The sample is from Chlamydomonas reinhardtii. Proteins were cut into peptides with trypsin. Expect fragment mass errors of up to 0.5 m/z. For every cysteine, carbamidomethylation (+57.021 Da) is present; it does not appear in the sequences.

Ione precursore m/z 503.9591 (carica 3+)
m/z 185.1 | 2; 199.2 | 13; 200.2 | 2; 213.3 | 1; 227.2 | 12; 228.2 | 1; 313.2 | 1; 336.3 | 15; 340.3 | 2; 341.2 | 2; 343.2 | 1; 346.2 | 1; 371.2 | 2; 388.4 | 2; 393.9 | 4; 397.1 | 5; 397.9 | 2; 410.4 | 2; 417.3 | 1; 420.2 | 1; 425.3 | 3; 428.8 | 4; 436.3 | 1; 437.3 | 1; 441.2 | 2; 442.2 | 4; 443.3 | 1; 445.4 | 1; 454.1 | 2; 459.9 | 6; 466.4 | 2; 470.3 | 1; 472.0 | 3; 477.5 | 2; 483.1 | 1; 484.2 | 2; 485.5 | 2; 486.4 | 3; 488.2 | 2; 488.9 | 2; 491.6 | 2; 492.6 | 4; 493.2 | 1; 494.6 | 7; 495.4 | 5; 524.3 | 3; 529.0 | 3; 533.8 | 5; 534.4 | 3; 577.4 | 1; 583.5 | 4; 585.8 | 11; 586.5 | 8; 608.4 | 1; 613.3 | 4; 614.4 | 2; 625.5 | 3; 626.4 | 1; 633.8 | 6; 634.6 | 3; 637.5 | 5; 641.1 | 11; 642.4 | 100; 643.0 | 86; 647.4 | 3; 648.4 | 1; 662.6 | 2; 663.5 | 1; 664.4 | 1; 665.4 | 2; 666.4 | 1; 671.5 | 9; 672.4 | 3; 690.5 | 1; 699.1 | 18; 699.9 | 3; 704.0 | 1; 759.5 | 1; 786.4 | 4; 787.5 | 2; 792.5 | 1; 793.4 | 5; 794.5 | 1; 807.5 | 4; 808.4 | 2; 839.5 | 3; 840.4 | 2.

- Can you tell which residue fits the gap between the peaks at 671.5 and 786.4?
  Measured gap 114.9 versus residue mass 115.0: a match to aspartate (D).

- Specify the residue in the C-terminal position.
  That is lysine (K).

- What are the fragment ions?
  * 388.4 = y3
* 671.5 = y6
* 336.3 = y6++
* 786.4 = y7
* 393.9 = y7++
* 529.0 = y10++
* 585.8 = y11++
* 642.4 = y12++
* 699.1 = y13++
* 227.2 = b2
* 625.5 = b6
* 839.5 = b8
* 199.2 = a2
* 626.4 = b6 13C
* 672.4 = y6 13C
* 787.5 = y7 13C
* 840.4 = b8 13C

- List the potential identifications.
  LLLNNGVDPADLKK
Assignment confidence: almost certain